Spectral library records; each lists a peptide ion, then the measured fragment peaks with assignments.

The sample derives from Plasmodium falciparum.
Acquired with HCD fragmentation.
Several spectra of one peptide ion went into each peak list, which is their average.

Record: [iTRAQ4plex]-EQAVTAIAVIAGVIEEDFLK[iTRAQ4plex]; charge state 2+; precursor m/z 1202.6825
(123.743,4) (124.110,3) (130.531,4) (135.871,3)
(136.076,9) (137.984,5) (146.897,7) (152.769,7)
(152.775,6) (173.519,46) (193.758,8) (195.733,4)
(202.537,7) (221.902,6) (225.326,6) (228.325,7)
(241.708,7) (270.183,8) [internal GVI] (274.153,8) [b1] (291.216,28) [y1]
(298.141,7) (335.534,8) (338.083,7) (360.435,8)
(391.199,8) (402.213,19) [b2] (404.301,19) [y2] (418.623,9)
(425.155,7) (425.201,12) (445.253,11) [a3] (473.249,100) [b3]
(510.769,8) (544.323,20) [a4] (551.369,44) [y3] (572.319,88) [b4]
(578.789,7) (624.354,7) (629.338,8) (655.358,40) [b5-H2O]
(657.424,8) (666.395,12) [y4] (666.581,8) (673.365,44) [b5]
(682.344,7) (686.332,7) (707.438,7) (713.981,7)
(726.390,67) [b6-H2O] (744.403,75) [b6] (795.440,8) [y5] (829.489,8) [a7]
(857.485,38) [b7] (914.098,9) (917.120,8) (924.477,13) [y6]
(928.524,45) [b8] (966.296,7) (972.326,7) (1027.592,16) [b9]
(1037.561,13) [y7] (1048.761,8) (1060.154,7) (1083.267,8)
(1092.155,8) (1093.987,7) (1193.653,31) [y9] (1264.691,21) [y10]
(1377.771,18) [y11] (1383.575,7) (1412.074,7) (1476.851,9) [y12]
(1534.245,8) (1548.893,12) (1609.186,7) (1689.399,9)
(1743.344,8) (1764.972,9) (1802.692,8) (1940.882,8)
Estimated confidence: confident

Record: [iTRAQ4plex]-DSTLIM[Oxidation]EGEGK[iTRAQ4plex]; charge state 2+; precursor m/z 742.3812
(110.071,9) (125.070,3) (129.102,4) (136.075,7)
(143.092,3) (145.109,17) [intact tag] (149.044,3) (153.065,4)
(155.081,4) (158.092,3) (162.135,3) (163.119,4)
(167.081,3) (175.119,8) (183.113,3) (188.151,12)
(246.193,4) (260.136,19) [b1] (281.051,11) (288.203,5)
(291.215,38) [y1] (299.061,5) (319.173,3) [a2] (326.965,4)
(341.018,6) (342.017,5) (347.168,7) [b2] (348.236,73) [y2]
(374.179,5) (378.248,4) (386.178,5) (386.215,4)
(388.232,3) (400.194,11) (402.210,3) (402.247,6)
(404.190,15) (404.224,3) (404.298,4) (405.258,3)
(412.196,17) (417.246,3) (418.207,3) (420.222,9) [a3]
(420.258,3) (425.578,3) (430.206,50) [b3-H2O] (446.206,4)
(448.217,22) [b3] (459.269,7) [y3-H2O] (477.281,8) [y3] (489.279,11)
(499.263,5) (512.265,8) (515.296,7) (516.289,5) [y4-H2O]
(517.274,32) [y4-NH3] (530.303,8) (531.289,9) (532.358,3)
(533.305,32) [a4] (534.302,80) [y4] (541.278,4) (543.289,53) [b4-H2O]
(559.292,7) (561.300,73) [b4] (572.826,4) (607.286,5)
(630.331,4) (632.336,4) (636.343,3) (645.332,20) [y5-H2O]
(646.391,11) [a5] (663.344,43) [y5] (674.385,42) [b5] (692.370,6)
(698.384,4) (701.378,12) (709.380,12) (709.879,17)
(710.383,100) [parent-CH4SO^2] (720.372,5) (732.871,5) (733.375,15) [parent-H2O^2]
(746.381,70) [y6-CH4SO] (757.423,11) [b6-CH4SO] (792.372,5) [y6-H2O] (794.384,4)
(810.379,31) [y6] (821.420,7) [b6] (858.472,3) (859.464,37) [y7-CH4SO]
(886.467,4) [b7-CH4SO] (887.451,3) (905.453,3) [y7-H2O] (923.464,17) [y7]
(950.463,5) [b7] (972.550,9) [y8-CH4SO] (1036.546,4) [y8] (1160.622,3) [y10-CH4SO]
Estimated confidence: confident

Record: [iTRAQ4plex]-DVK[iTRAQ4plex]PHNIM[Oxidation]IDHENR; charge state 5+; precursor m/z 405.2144
(102.055,2) [immonium E] (110.071,17) [immonium H] (180.102,1) (200.139,4)
(278.135,12) [y4^2] (279.844,9) (289.162,11) [y2] (289.175,8) [b5^3]
(316.202,5) [b3^2] (317.856,2) (327.189,21) [b6^3] (348.502,4) [y8^3]
(355.552,11) (364.729,4) [b4^2] (364.884,7) [b7^3] (378.968,2)
(386.518,2) [y9^3] (386.851,2) [y9^3 iso1] (387.010,3) (388.611,2)
(388.812,5) (389.013,8) (389.210,14) (389.410,6)
(392.015,9) (392.190,6) [y6^2] (392.214,6) (392.414,100) [parent-CH4SO^5]
(392.615,99) [parent-CH4SO^5 iso1] (392.815,46) [parent-CH4SO^5 iso2] (393.016,20) [parent-CH4SO^5 iso3] (394.967,8)
(395.220,6) (398.406,3) (401.210,4) (401.410,4)
(401.612,32) [parent-H2O^5] (401.811,29) [parent-NH3^5] (401.965,5) (402.010,27) [parent-NH3^5 iso1]
(402.209,17) [parent-NH3^5 iso2] (402.410,6) [parent-NH3^5 iso3] (413.896,6) [b8^3] (418.204,17) [y3]
(419.262,9) (433.259,19) [b5^2] (433.709,15) [y7-CH4SO^2] (434.227,2)
(434.478,2) (441.484,5) (441.734,4) (444.571,16)
(465.708,24) [y7^2] (467.241,1) (467.490,2) (468.600,3)
(470.240,4) (470.491,4) (470.700,2) (489.933,5) [b10^3]
(490.252,6) [y8-CH4SO^2] (490.281,11) [b6^2] (522.250,13) [y8^2] (527.242,6)
(547.272,3) [y9-CH4SO^2] (555.263,6) [y4] (579.271,11) [y9^2] (620.342,2) [b8^2]
(670.290,6) [y5]
Estimated confidence: confident

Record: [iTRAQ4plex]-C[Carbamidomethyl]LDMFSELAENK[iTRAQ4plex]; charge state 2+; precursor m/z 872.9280
(101.071,2) (102.055,3) [immonium E] (104.053,4) [immonium M] (110.072,9)
(129.103,6) (130.087,3) (136.076,12) (145.109,29) [intact tag]
(145.114,9) (147.113,5) (157.098,2) (159.092,2)
(175.120,7) (183.150,4) (185.093,2) (198.124,2)
(199.109,2) (201.124,2) (211.145,3) (212.104,4)
(213.088,3) (217.083,3) [internal SE] (226.083,2) [internal EN-H2O] (226.120,6)
(227.104,2) (228.135,3) (228.183,9) (230.114,2)
(243.135,2) [internal EL] (244.094,3) [internal EN] (244.179,2) (245.089,3)
(258.195,3) (259.154,5) (277.146,24) [a1] (284.125,2)
(289.214,2) (291.216,48) [y1] (301.201,3) (305.141,47) [b1]
(330.167,3) [internal SEL] (340.188,2) (358.223,8) (359.206,8)
(371.207,2) (388.234,9) [y2-NH3] (388.269,7) (389.151,4)
(390.231,5) [a2] (404.301,8) (405.260,48) [y2] (418.226,12) [b2]
(435.253,4) (457.292,7) (478.280,3) (506.275,4)
(516.293,9) [y3-H2O] (517.277,2) [y3-NH3] (531.250,4) (533.254,100) [b3]
(534.303,23) [y3] (571.337,4) (574.407,7) (605.341,34) [y4]
(620.319,20) (636.300,6) [a4] (664.295,32) [b4] (685.380,9)
(691.393,4) (701.399,2) [y5-NH3] (718.426,20) [y5] (719.383,10)
(783.369,8) [a5] (811.364,16) [b5] (829.459,3) [y6-H2O] (832.448,4)
(847.469,10) [y6] (863.927,4) [parent-H2O^2] (880.384,6) [b6-H2O] (898.395,6) [b6]
(916.490,3) [y7-H2O] (917.480,3) [y7-NH3] (934.501,23) [y7] (946.492,5)
(999.442,3) [a7] (1009.427,8) [b7-H2O] (1027.439,13) [b7] (1028.623,8)
(1042.571,5) (1064.548,2) [y8-NH3] (1081.571,16) [y8] (1140.522,7) [b8]
(1195.588,2) [y9-NH3] (1211.562,4) [b9] (1212.610,14) [y9] (1244.669,4)
(1327.638,7) [y10] (1440.722,5) [y11] (1583.733,2) (1600.753,10)
Estimated confidence: confident